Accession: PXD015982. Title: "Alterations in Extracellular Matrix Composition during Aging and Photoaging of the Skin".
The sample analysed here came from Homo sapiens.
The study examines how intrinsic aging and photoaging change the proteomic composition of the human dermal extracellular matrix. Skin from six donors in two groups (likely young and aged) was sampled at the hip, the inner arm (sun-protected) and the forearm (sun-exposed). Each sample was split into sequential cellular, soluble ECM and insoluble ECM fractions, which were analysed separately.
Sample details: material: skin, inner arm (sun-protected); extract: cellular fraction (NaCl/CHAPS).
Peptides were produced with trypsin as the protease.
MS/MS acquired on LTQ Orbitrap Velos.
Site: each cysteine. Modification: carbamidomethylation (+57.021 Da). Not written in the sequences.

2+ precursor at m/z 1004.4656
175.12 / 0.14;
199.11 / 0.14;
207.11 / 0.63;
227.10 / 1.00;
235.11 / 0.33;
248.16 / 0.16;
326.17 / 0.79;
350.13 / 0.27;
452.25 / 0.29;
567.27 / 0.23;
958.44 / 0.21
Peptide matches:
- YADDPEVLFYLDDFGTK, 90%
Mods: none
Calculated mass: 2006.9149 Da
Precursor error: +0.9 ppm
Backbone bonds with an ion: 6 of 16
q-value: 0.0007
Protein: Collagen alpha-6(VI) chain (COL6A6, A6NMZ7)
Organism: Homo sapiens
Measured neutral mass: 2006.917 Da
Stretches of unproven order: Y1-A2, D4-F9, Y10-D12, F14-G15, T16-K17
Explained peaks: PE-CO internal 199.11; a2 207.11; PE internal 227.10; b2 235.11; y2 248.16; PEV internal 326.17; b3 350.13; y4 452.25; y5 567.27; y8 958.44